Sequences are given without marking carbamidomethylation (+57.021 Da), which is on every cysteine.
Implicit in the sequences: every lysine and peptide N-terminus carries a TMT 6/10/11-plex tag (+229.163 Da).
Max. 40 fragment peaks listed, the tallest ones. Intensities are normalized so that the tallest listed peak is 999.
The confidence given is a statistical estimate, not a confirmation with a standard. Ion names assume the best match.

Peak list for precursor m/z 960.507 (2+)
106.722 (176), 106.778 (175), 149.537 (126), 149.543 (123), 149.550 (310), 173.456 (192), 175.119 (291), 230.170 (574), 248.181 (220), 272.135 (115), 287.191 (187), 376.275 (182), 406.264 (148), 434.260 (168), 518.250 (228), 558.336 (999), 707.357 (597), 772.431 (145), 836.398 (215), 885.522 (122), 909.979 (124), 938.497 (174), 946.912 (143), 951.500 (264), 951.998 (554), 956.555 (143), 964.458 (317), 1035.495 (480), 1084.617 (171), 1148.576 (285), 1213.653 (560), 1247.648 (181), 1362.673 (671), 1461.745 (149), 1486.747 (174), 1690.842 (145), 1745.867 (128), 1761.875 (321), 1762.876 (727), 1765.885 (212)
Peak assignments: 175.12 y1, 558.34 y5, 772.43 y7, 885.52 y8, 956.56 y9, 1084.62 y10, 1213.65 y11, 1486.75 y14, 287.19 b1, 434.26 b2, 707.36 b5, 836.40 b6, 964.46 b7, 1035.50 b8, 1148.58 b9, 1247.65 b10, 1362.67 b11, 1461.75 b12, 272.14 y2-NH3, 406.26 a2, 951.50 parent-H2O²⁺, 952.00 parent-NH3²⁺, 230.17 cleaved tag
Potential peptides:
  GFGTDEQAIVDVVANR (99%)
Matched intensity: 67% | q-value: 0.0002 | Protein's organism: Homo sapiens | Order taken from the database: G3-D5, V13-N15

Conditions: In terms of species, the sample is from Homo sapiens. Sample conditions: material: sperm from semen; clinical group: normal. Enzymatic digestion was performed using trypsin. The spectra come from Orbitrap Fusion, and fragmentation was by HCD.